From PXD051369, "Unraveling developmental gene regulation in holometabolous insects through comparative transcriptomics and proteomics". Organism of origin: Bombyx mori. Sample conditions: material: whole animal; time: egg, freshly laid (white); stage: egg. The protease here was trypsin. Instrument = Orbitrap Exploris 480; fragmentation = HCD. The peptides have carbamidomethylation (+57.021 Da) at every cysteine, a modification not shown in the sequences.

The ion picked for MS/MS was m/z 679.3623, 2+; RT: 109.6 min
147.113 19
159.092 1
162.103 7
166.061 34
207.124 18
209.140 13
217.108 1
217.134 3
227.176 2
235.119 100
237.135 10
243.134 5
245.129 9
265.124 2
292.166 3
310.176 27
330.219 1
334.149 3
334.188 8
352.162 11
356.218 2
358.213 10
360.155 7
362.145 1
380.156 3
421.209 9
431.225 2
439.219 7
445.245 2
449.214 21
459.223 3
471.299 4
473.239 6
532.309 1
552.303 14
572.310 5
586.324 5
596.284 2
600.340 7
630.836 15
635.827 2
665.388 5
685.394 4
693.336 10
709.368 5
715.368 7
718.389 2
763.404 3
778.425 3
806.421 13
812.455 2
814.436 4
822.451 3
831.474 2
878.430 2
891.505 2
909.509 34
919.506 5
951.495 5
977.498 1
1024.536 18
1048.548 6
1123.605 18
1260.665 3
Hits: {"PHVDPFILEYK": "99%"}
Modifications: none | Chemical formula: C66H96N14O17 | Bonds covered: 10 of 10 | Peptide ends: one end was not made by the enzyme | Order not fixed by the main ion series: none
Peak labels:
147.11 → y1
207.12 → a2
209.14 → int. HV-CO
217.11 → b2-H2O
217.13 → int. PF-CO
227.18 → int. IL
235.12 → b2
237.14 → int. HV
243.13 → int. LE
245.13 → int. PF
292.17 → y2-H2O
310.18 → y2
334.19 → b3
352.16 → int. HVD
356.22 → int. ILE
358.21 → int. PFI
360.16 → int. DPF
421.21 → y3-H2O
439.22 → y3
449.21 → b4
459.22 → int. VDPF
471.30 → int. PFIL
473.24 → int. DPFI
552.30 → y4
600.34 → int. PFILE
630.84 → y10++
665.39 → y5
693.34 → b6
763.40 → int. PFILEY
778.43 → a7
806.42 → b7
812.46 → y6
891.51 → y7-H2O
909.51 → y7
919.51 → b8
1024.54 → y8
1048.55 → b9
1123.61 → y9
1260.67 → y10